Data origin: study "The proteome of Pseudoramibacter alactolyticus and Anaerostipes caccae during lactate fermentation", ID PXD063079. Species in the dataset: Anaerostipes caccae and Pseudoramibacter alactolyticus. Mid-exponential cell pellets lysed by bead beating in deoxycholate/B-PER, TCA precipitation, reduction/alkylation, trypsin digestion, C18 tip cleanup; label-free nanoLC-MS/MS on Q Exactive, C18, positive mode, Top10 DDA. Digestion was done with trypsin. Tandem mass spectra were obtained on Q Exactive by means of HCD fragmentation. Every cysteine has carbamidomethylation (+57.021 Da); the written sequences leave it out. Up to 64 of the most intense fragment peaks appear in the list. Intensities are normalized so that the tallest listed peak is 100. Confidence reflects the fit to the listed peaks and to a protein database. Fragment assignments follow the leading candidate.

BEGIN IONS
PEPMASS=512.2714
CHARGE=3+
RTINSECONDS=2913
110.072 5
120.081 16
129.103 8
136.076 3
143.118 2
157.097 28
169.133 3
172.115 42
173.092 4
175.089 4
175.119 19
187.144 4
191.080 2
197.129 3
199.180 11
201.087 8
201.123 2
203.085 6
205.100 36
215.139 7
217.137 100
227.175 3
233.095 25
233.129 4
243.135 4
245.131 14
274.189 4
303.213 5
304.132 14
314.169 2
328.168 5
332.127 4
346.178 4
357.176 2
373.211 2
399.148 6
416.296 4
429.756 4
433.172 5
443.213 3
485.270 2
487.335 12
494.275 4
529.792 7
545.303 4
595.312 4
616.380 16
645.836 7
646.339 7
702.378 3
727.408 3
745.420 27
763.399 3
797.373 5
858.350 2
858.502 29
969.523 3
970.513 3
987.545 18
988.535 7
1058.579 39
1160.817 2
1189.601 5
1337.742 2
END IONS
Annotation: int. AE-CO at 173.09, int. MA-CO at 175.09, y1 at 175.12, int. IT-CO at 187.14, int. IT-H2O at 197.13, int. AE at 201.09, int. MA at 203.09, int. TM-CO at 205.10, int. IT at 215.14, a2 at 217.14, int. TM at 233.10, int. EL at 243.14, b2 at 245.13, y2 at 303.21, int. TMA at 304.13, int. AEL at 314.17, b3-H2O at 328.17, int. MAE at 332.13, b3 at 346.18, y6(2+) at 373.21, y3 at 416.30, y7(2+) at 429.76, int. TMAE at 433.17, int. AELE at 443.21, y8-H2O(2+) at 485.27, y4 at 487.34, y8(2+) at 494.28, y9(2+) at 529.79, y10(2+) at 595.31, y5 at 616.38, y11(2+) at 645.84, y11(2+) 13C at 646.34, y12(2+) at 702.38, y6-H2O at 727.41, y6 at 745.42, y7 at 858.50, y8-H2O at 969.52, y8-NH3 at 970.51, y8 at 987.55, y9 at 1058.58
Assignment: MITMAELEEAIKR
How sure: 99%
Elemental formula: C65H115N17O21S2 | From protein: ATP-dependent zinc metalloprotease FtsH (ftsH, E6MGL6) | Residues: 381-393 | Taxon: Pseudoramibacter alactolyticus | Observed mass: 1533.792 Da